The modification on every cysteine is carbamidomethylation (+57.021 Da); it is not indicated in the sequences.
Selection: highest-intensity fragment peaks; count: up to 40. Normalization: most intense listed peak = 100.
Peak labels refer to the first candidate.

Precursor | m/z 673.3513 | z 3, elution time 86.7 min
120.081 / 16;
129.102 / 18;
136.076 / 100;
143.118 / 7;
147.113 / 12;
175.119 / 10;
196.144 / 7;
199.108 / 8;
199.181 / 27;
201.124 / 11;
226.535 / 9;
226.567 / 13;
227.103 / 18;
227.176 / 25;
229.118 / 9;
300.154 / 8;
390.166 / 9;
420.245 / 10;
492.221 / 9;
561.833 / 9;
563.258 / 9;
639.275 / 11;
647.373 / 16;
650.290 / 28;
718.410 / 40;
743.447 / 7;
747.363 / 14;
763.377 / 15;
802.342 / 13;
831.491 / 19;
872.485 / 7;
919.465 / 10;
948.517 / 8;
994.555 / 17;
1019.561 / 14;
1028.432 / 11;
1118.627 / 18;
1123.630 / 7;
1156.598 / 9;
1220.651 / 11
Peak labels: 175.119 [y(1)], 492.221 [y(4)], 563.258 [y(5)], 650.290 [y(6)], 763.377 [y(7)], 919.465 [y(9)], 1156.598 [b(11)], 120.081 [imm F]
First choice: TGTIFITHDLGVISAMADR
Confidence: very likely, 90%
PTMs: none
Molecular formula: C88H144N24O28S
Monoisotopic mass: 2017.0303 Da
Precursor error: +0.9 ppm
Explained intensity: 17%
Backbone bonds with an ion: 7 of 18
Source protein: Oligopeptide/dipeptide ABC transporter, ATP-binding protein (Ferpe_1835, H9UEE3)
Organism: Fervidobacterium pennivorans
Precursor neutral mass: 2017.032 Da

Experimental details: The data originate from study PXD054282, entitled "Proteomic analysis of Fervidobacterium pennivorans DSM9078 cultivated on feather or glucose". The sample is from Fervidobacterium pennivorans DSM 9078. Sample details: strain: DSM 9078; genome: CP003260. For digestion, trypsin was used. Acquired on Orbitrap Exploris 480.